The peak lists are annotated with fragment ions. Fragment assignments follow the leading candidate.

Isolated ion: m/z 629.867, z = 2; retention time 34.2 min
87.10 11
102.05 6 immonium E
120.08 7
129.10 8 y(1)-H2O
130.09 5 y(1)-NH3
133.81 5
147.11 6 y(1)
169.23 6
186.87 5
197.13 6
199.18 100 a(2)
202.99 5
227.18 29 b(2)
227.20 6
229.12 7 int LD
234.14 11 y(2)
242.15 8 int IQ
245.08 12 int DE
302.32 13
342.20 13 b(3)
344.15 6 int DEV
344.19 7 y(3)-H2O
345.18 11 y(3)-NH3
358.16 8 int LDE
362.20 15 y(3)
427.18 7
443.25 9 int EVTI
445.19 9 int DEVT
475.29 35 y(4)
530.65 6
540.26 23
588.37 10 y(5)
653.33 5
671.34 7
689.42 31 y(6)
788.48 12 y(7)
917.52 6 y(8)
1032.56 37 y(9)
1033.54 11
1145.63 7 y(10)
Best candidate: ILDEVTIIQSK
Probability correct: 0.99
Mods: none | Monoisotopic mass: 1257.7180 Da | Matched intensity: 77% | Bonds covered: 10 of 10 | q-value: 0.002

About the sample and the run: Species in the dataset: Hordeum vulgare and Rhizopus arrhizus. Sample details: treatment: solid-state fermentation with Rhizopus oryzae; material: brewer's spent grain. The protein sample was treated with trypsin for digestion. Measured on Q Exactive HF (HCD).